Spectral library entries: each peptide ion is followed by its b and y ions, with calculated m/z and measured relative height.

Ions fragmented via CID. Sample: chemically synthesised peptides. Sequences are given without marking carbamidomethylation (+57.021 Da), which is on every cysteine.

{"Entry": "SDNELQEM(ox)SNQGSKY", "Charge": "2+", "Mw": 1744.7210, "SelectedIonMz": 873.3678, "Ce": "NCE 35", "ions": {"310.1761": [11, "y(2)"], "317.1092": [2, "b(3)"], "397.2082": [7, "y(3)"], "446.1518": [19, "b(4)"], "454.2296": [29, "y(4)"], "559.2358": [29, "b(5)"], "582.2882": [16, "y(5)"], "650.7955": [5, "y(11)++"], "687.2944": [27, "b(6)"], "696.3311": [24, "y(6)"], "715.3168": [8, "y(12)++"], "772.3383": [28, "y(13)++"], "782.8308": [11, "b(14)++"], "783.3632": [67, "y(7)"], "816.3370": [21, "b(7)"], "829.8517": [2, "y(14)++"], "930.3986": [49, "y(8)"], "963.3724": [23, "b(8)"], "1050.4044": [11, "b(9)"], "1059.4412": [100, "y(9)"], "1164.4474": [15, "b(10)"], "1187.4998": [87, "y(10)"], "1292.5060": [38, "b(11)"], "1300.5837": [36, "y(11)"], "1349.5273": [11, "b(12)"], "1429.6263": [8, "y(12)"], "1436.5594": [24, "b(13)"]}}

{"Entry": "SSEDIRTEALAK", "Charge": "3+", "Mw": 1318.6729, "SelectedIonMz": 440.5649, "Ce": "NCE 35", "ions": {"147.1128": [4, "y(1)"], "175.0713": [7, "b(2)"], "395.1905": [3, "b(7)++"], "402.2711": [3, "y(4)"], "419.1409": [15, "b(4)"], "451.2769": [83, "y(8)++"], "508.7904": [11, "y(9)++"], "573.3117": [100, "y(10)++"], "616.8277": [17, "y(11)++"], "632.3614": [1, "y(6)"]}}

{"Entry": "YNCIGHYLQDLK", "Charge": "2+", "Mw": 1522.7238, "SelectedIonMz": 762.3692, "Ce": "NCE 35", "ions": {"260.1969": [26, "y(2)"], "278.1135": [8, "b(2)"], "373.1580": [2, "b(6)++"], "375.2238": [8, "y(3)"], "390.2185": [2, "y(6)++"], "438.1442": [20, "b(3)"], "458.7480": [1, "y(7)++"], "487.2587": [3, "y(8)++"], "503.2824": [12, "y(4)"], "543.8007": [4, "y(9)++"], "551.2283": [5, "b(4)"], "575.2609": [2, "b(9)++"], "608.2497": [4, "b(5)"], "616.3665": [22, "y(5)"], "623.8161": [46, "y(10)++"], "632.7744": [11, "b(10)++"], "680.8375": [22, "y(11)++"], "689.3165": [6, "b(11)++"], "745.3086": [40, "b(6)"], "779.4298": [27, "y(6)"], "908.3719": [19, "b(7)"], "916.4887": [29, "y(7)"], "973.5101": [100, "y(8)"], "1021.4560": [20, "b(8)"], "1086.5942": [28, "y(9)"], "1149.5146": [16, "b(9)"], "1246.6249": [12, "y(10)"], "1264.5415": [88, "b(10)"], "1360.6678": [3, "y(11)"], "1377.6256": [26, "b(11)"]}}

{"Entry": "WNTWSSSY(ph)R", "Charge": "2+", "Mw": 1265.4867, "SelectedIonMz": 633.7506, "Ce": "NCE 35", "ions": {"301.1295": [36, "b(2)"], "340.1260": [1, "y(5)++"], "402.1772": [22, "b(3)"], "418.1486": [12, "y(2)"], "433.1656": [7, "y(6)++"], "483.6895": [6, "y(7)++"], "505.1806": [28, "y(3)"], "588.2565": [17, "b(4)"], "592.2126": [38, "y(4)"], "675.2885": [5, "b(5)"], "679.2447": [100, "y(5)"], "762.3206": [3, "b(6)"], "849.3526": [3, "b(7)"], "865.3240": [56, "y(6)"], "966.3717": [92, "y(7)"], "1080.4147": [8, "y(8)"], "1092.3822": [5, "b(8)"]}}

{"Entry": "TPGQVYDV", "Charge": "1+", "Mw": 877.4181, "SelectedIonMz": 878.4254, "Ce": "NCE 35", "ions": {"384.1878": [24, "b(4)"], "396.1765": [5, "y(3)"], "483.2562": [48, "b(5)"], "495.2449": [2, "y(4)"], "623.3035": [6, "y(5)"], "646.3195": [30, "b(6)"], "680.3250": [9, "y(6)"], "761.3464": [100, "b(7)"], "777.3777": [20, "y(7)"]}}

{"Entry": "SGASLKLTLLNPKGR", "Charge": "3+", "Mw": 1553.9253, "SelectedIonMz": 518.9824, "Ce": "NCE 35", "ions": {"229.1477": [1, "y(4)++"], "232.1404": [2, "y(2)"], "286.1692": [50, "y(5)++"], "329.2001": [2, "b(7)++"], "342.7112": [11, "y(6)++"], "360.2354": [1, "y(3)"], "379.7240": [1, "b(8)++"], "399.2532": [2, "y(7)++"], "416.2140": [3, "b(5)"], "436.2660": [12, "b(9)++"], "457.2881": [5, "y(4)"], "492.8080": [16, "b(10)++"], "506.3191": [2, "y(9)++"], "544.3090": [2, "b(6)"], "570.3666": [4, "y(10)++"], "571.3311": [100, "y(5)"], "626.9086": [3, "y(11)++"], "657.3930": [3, "b(7)"], "662.4034": [2, "b(13)++"], "670.4246": [7, "y(12)++"], "684.4152": [4, "y(6)"], "690.9141": [2, "b(14)++"], "705.9432": [4, "y(13)++"], "734.4539": [1, "y(14)++"], "758.4407": [3, "b(8)"], "871.5247": [27, "b(9)"], "984.6088": [12, "b(10)"]}}

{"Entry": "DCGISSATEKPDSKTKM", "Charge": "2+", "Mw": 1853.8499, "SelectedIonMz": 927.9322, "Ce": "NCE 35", "ions": {"278.1533": [2, "y(2)"], "333.0863": [7, "b(3)"], "379.2010": [6, "y(3)"], "446.1704": [4, "b(4)"], "507.2959": [3, "y(4)"], "533.2025": [3, "b(5)"], "594.3279": [31, "y(5)"], "620.2344": [1, "b(6)"], "631.2719": [3, "b(12)++"], "674.7879": [1, "b(13)++"], "691.2715": [5, "b(7)"], "705.3506": [7, "y(13)++"], "709.3549": [2, "y(6)"], "738.8354": [3, "b(14)++"], "761.8927": [3, "y(14)++"], "789.3593": [19, "b(15)++"], "790.4034": [16, "y(15)++"], "792.3193": [4, "b(8)"], "806.4077": [53, "y(7)"], "853.4067": [69, "b(16)++"], "870.4188": [100, "y(16)++"], "934.5026": [12, "y(8)"], "1049.4568": [5, "b(10)"], "1063.5452": [9, "y(9)"], "1146.5095": [7, "b(11)"], "1164.5929": [22, "y(10)"], "1235.6300": [12, "y(11)"], "1261.5365": [43, "b(12)"], "1322.6620": [13, "y(12)"], "1348.5685": [2, "b(13)"], "1409.6941": [26, "y(13)"], "1476.6635": [17, "b(14)"], "1577.7112": [4, "b(15)"], "1579.7996": [2, "y(15)"]}}

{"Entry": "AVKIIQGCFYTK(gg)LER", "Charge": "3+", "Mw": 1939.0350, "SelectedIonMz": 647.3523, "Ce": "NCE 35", "ions": {"299.2078": [5, "b(3)"], "304.1616": [21, "y(2)"], "327.2209": [2, "b(6)++"], "330.1954": [6, "y(4)++"], "355.7316": [9, "b(7)++"], "380.7192": [19, "y(5)++"], "412.2918": [27, "b(4)"], "417.2456": [35, "y(3)"], "435.7469": [2, "b(8)++"], "462.2509": [27, "y(6)++"], "509.2811": [6, "b(9)++"], "525.3759": [29, "b(5)"], "535.7851": [27, "y(7)++"], "590.8128": [100, "b(10)++"], "615.8004": [18, "y(8)++"], "641.3367": [2, "b(11)++"], "653.4344": [10, "b(6)"], "659.3835": [38, "y(4)"], "708.3405": [21, "y(10)++"], "710.4559": [9, "b(7)"], "760.4312": [82, "y(5)"], "762.4056": [18, "b(12)++"], "764.8824": [35, "y(11)++"], "818.9476": [9, "b(13)++"], "821.4245": [60, "y(12)++"], "870.4866": [20, "b(8)"], "883.4689": [19, "b(14)++"], "885.4720": [70, "y(13)++"], "923.4945": [50, "y(6)"], "935.0062": [3, "y(14)++"], "1017.5550": [17, "b(9)"], "1070.5629": [22, "y(7)"], "1180.6183": [9, "b(10)"], "1230.5936": [1, "y(8)"], "1281.6660": [3, "b(11)"], "1287.6150": [7, "y(9)"], "1415.6736": [1, "y(10)"]}}

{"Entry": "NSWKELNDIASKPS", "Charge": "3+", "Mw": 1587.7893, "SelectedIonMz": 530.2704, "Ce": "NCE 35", "ions": {"202.0822": [4, "b(2)"], "203.1026": [6, "y(2)"], "245.1370": [2, "y(5)++"], "301.6790": [5, "y(6)++"], "331.1976": [3, "y(3)"], "359.1925": [2, "y(7)++"], "388.1616": [6, "b(3)"], "416.2140": [4, "y(8)++"], "418.2296": [18, "y(4)"], "436.7167": [9, "b(7)++"], "472.7560": [2, "y(9)++"], "489.2667": [100, "y(5)"], "494.2302": [39, "b(8)++"], "516.2565": [4, "b(4)"], "537.2773": [19, "y(10)++"], "550.7722": [30, "b(9)++"], "586.2908": [12, "b(10)++"], "601.3248": [18, "y(11)++"], "602.3508": [11, "y(6)"], "629.8068": [4, "b(11)++"], "645.2991": [3, "b(5)"], "693.8542": [12, "b(12)++"], "694.3644": [52, "y(12)++"], "717.3777": [6, "y(7)"], "737.8804": [4, "y(13)++"], "742.3806": [26, "b(13)++"], "758.3832": [4, "b(6)"], "872.4261": [3, "b(7)"], "987.4531": [17, "b(8)"]}}

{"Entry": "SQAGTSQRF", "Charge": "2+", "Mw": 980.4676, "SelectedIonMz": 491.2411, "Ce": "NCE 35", "ions": {"166.0863": [3, "y(1)"], "216.0979": [54, "b(2)"], "287.1350": [24, "b(3)"], "322.1874": [5, "y(2)"], "344.1565": [3, "b(4)"], "408.7016": [24, "b(8)++"], "445.2041": [10, "b(5)"], "447.7250": [5, "y(8)++"], "450.2459": [7, "y(3)"], "537.2780": [20, "y(4)"], "638.3256": [10, "y(5)"], "660.2947": [3, "b(7)"], "695.3471": [44, "y(6)"], "766.3842": [100, "y(7)"], "816.3959": [2, "b(8)"]}}

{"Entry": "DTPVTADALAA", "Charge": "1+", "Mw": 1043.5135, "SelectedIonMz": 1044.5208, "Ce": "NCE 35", "ions": {"585.2878": [2, "b(6)"], "632.3250": [2, "y(7)"], "771.3519": [8, "b(8)"], "828.4462": [6, "y(9)"], "884.4360": [66, "b(9)"], "929.4938": [1, "y(10)"], "955.4731": [100, "b(10)"]}}

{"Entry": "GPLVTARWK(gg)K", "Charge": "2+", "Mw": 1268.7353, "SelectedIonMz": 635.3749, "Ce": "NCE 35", "ions": {"268.1656": [21, "b(3)"], "367.2340": [8, "b(4)"], "389.2507": [14, "y(2)"], "401.7378": [1, "y(5)++"], "452.2616": [9, "y(6)++"], "468.2816": [5, "b(5)"], "501.7958": [39, "y(7)++"], "539.3188": [5, "b(6)"], "558.3378": [11, "y(8)++"], "562.3222": [33, "b(9)++"], "575.3300": [13, "y(3)"], "606.8642": [31, "y(9)++"], "695.4199": [23, "b(7)"], "731.4311": [18, "y(4)"], "802.4683": [42, "y(5)"], "881.4992": [17, "b(8)"], "903.5159": [100, "y(6)"], "1002.5844": [29, "y(7)"], "1115.6683": [8, "y(8)"], "1123.6371": [27, "b(9)"]}}